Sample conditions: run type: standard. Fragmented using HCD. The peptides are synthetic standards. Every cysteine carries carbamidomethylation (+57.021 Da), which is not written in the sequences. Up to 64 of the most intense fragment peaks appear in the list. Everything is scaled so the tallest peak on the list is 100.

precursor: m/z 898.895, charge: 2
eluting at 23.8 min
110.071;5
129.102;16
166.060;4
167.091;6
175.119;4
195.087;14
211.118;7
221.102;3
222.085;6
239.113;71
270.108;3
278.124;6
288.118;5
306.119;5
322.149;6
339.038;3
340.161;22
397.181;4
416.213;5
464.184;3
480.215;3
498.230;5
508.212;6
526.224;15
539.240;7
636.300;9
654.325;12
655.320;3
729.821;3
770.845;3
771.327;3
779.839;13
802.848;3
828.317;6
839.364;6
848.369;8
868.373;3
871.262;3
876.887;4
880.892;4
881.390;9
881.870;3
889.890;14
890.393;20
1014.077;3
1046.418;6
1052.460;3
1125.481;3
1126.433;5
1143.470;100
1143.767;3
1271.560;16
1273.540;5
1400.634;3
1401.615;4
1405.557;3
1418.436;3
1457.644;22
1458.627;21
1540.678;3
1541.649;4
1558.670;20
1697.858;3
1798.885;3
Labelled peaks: y1 = 175.119, y4 = 539.240, y6 = 828.317, y8 = 1046.418, y9 = 1143.470, y10 = 1271.560, y12 = 1457.644, y13 = 1558.670, y13^2+ = 779.839, y14^2+ = 848.369, b2 = 239.113, b3 = 340.161, b4 = 397.181, b5 = 526.224, b6 = 654.325, y9-17 = 1126.433, y13-18 = 1540.678, y13-17 = 1541.649, y13-18^2+ = 770.845, y13-17^2+ = 771.327, y14-18^2+ = 839.364, b2-18 = 221.102, b3-18 = 322.149, b5-18 = 508.212, b6-18 = 636.300, b14-18^2+ = 802.848, a2 = 211.118, a5 = 498.230, precursor-18^2+ = 889.890, precursor-17^2+ = 890.393, int(TGE-18) = 270.108, int(TGE) = 288.118, int(TGEK) = 416.213, imm(H) = 110.071
Leading candidate: THTGEKPFACEFCGR (confidence 99%)
Mods: only the fixed ones
Backbone bonds with an ion: 10 of 14
Precursor neutral mass: 1795.775 Da